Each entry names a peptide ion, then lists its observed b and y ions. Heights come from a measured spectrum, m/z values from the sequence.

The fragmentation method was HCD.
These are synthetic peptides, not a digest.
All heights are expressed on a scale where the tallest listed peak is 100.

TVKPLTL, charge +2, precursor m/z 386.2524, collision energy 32
132.102 100 y1
201.123 32 b2
233.150 54 y2
329.218 7 b3
346.234 3 y3
426.271 10 b4
443.286 41 y4
539.355 33 b5
571.381 91 y5
640.403 19 b6
670.450 6 y6

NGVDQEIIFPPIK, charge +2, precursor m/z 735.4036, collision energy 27
147.113 6 y1
172.072 29 b2
271.140 35 b3
357.250 8 y3
386.167 8 b4
454.302 100 y4
514.226 3 b5
542.824 2 y9(2+)
601.371 29 y5
643.268 7 b6
714.455 22 y6
756.352 7 b7
827.539 24 y7
869.436 5 b8
956.582 22 y8
1016.505 7 b9
1084.640 15 y9
1199.667 68 y10
1298.735 5 y11

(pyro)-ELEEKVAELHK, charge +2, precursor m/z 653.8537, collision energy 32
147.113 57 y1
225.123 25 b2
284.172 81 y2
354.166 38 b3
397.256 47 y3
412.753 20 y7(2+)
477.274 35 y8(2+)
483.209 15 b4
526.298 27 y4
541.796 24 y9(2+)
580.801 36 b10(2+)
597.336 99 y5
598.338 23 y10(2+)
611.304 16 b5
696.404 100 y6
710.372 61 b6
781.409 18 b7
824.499 36 y7
910.452 25 b8
953.541 14 y8
1023.536 39 b9
1082.584 3 y9
1160.595 30 b10

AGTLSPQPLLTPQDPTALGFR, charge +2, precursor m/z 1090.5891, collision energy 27
175.119 5 y1
230.114 7 b3
322.187 2 y2
343.198 3 b4
379.209 17 y3
430.230 24 b5
492.293 7 y4
527.282 4 b6
551.288 1 y10(2+)
563.330 3 y5
655.341 29 b7
752.394 2 b8
761.430 60 y7
763.422 41 y14(2+)
827.452 2 y15(2+)
865.478 9 b9
875.978 73 y16(2+)
919.494 20 y17(2+)
978.562 16 b10
1004.516 2 y9
1079.609 19 b11
1101.569 100 y10
1202.616 56 y11
1315.700 19 y12
1419.748 4 b14
1428.785 4 y13
1525.837 61 y14
1653.896 3 y15
1750.949 24 y16
1837.981 4 y17

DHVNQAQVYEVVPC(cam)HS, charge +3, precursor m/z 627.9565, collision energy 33
106.050 19 y1
243.109 38 y2
250.600 8 y4(2+)
253.093 9 b2
297.635 6 b5(2+)
333.154 18 b6(2+)
352.162 9 b3
397.183 10 b7(2+)
403.139 10 y3
446.717 13 b8(2+)
466.204 7 b4
500.192 100 y4
528.249 3 b9(2+)
594.263 22 b5
599.261 20 y5
665.300 26 b6
698.329 12 y6
708.832 5 y12(2+)
793.359 46 b7
827.372 11 y7
892.427 29 b8
990.435 8 y8
1184.533 6 b10

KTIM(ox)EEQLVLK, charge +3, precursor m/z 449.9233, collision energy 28
147.113 90 y1
230.150 13 b2
236.678 5 y4(2+)
245.638 12 b4(2+)
260.197 100 y2
300.708 3 y5(2+)
310.160 10 b5(2+)
343.234 74 b3
359.265 71 y3
374.681 8 b6(2+)
438.710 4 b7(2+)
472.349 93 y4
490.269 35 b4
495.252 3 b8(2+)
503.268 4 y8(2+)
544.786 3 b9(2+)
600.408 90 y5
619.312 67 b5
729.451 22 y6
748.355 35 b6
858.493 14 y7
876.413 32 b7
989.497 15 b8
1088.566 5 b9

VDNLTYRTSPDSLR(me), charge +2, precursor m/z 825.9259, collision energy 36
189.135 44 y1
215.103 8 b2
302.219 2 y2
329.146 22 b3
389.251 63 y3
442.230 2 b4
543.277 2 b5
554.791 4 y9(2+)
601.330 8 y5
605.315 4 y10(2+)
661.857 2 y11(2+)
688.362 9 y6
718.878 100 y12(2+)
776.392 6 y13(2+)
789.410 19 y7
862.442 5 b7
1050.521 6 b9
1262.601 33 b11
1349.633 7 b12
1462.717 7 b13

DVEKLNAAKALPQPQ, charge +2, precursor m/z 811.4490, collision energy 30
147.076 16 y1
215.103 4 b2
244.129 100 y2
344.145 5 b3
469.241 17 y4
577.332 2 b11(2+)
582.325 3 y5
585.324 6 b5
625.859 2 b12(2+)
639.880 4 y12(2+)
689.888 3 b13(2+)
699.367 3 b6
770.404 2 b7
781.457 2 y7
841.441 5 b8
852.494 4 y8
923.531 4 y9
969.536 4 b9
1037.574 10 y10
1040.573 6 b10
1150.658 6 y11
1153.658 21 b11
1378.769 21 b13

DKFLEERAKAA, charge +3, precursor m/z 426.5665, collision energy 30
161.092 15 y2
244.129 16 b2
258.666 3 y5(2+)
289.187 2 y3
323.188 35 y6(2+)
360.224 2 y4
387.709 10 y7(2+)
391.198 14 b3
444.251 49 y8(2+)
504.282 3 b4
516.325 3 y5
517.785 100 y9(2+)
559.304 6 b9(2+)
581.833 2 y10(2+)
594.822 6 b10(2+)
633.324 3 b5
645.368 11 y6
774.410 37 y7
887.495 10 y8

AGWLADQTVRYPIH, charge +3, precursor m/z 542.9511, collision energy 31
129.066 5 b2
156.077 100 y1
269.161 4 y2
315.145 28 b3
366.214 7 y3
392.727 2 y6(2+)
428.229 3 b4
443.251 3 y7(2+)
507.280 11 y8(2+)
529.277 4 y4
564.793 22 y9(2+)
600.312 83 y10(2+)
656.854 61 y11(2+)
685.378 7 y5
749.894 7 y12(2+)
778.404 5 y13(2+)
784.446 5 y6
885.494 7 y7
1128.580 4 y9
1199.617 3 y10

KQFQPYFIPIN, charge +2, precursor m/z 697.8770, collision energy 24
133.061 3 y1
246.145 1 y2
343.198 100 y3
456.282 5 y4
470.240 5 b7(2+)
526.782 9 b8(2+)
532.288 8 b4
575.308 19 b9(2+)
629.341 3 b5
631.850 5 b10(2+)
792.404 4 b6
863.466 5 y7
939.472 13 b7
1052.556 97 b8
1262.693 2 b10

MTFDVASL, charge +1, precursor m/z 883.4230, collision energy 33
219.134 9 y2
233.095 47 b2
290.171 5 y3
380.164 6 b3
495.191 100 b4
594.259 13 b5
665.296 7 b6

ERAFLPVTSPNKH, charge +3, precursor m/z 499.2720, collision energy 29
156.077 17 y1
248.137 6 y4(2+)
284.172 4 y2
291.653 7 y5(2+)
309.174 7 b5(2+)
342.177 7 y6(2+)
357.700 41 b6(2+)
398.215 2 y3
407.235 2 b7(2+)
440.238 18 y8(2+)
457.758 4 b8(2+)
495.267 27 y4
504.257 23 b4
582.299 15 y5
617.341 100 b5
683.347 44 y6
782.416 7 y7
813.462 14 b7
879.468 7 y8
914.509 2 b8
1001.541 2 b9

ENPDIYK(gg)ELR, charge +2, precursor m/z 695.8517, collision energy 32
175.119 12 y1
244.093 16 b2
288.203 18 y2
411.727 3 y5(2+)
417.246 16 y3
456.173 3 b4
468.269 3 y6(2+)
569.257 2 b5
574.309 100 y8(2+)
631.330 2 y9(2+)
659.383 28 y4
822.447 81 y5
935.531 38 y6
1050.558 32 y7
1147.611 70 y8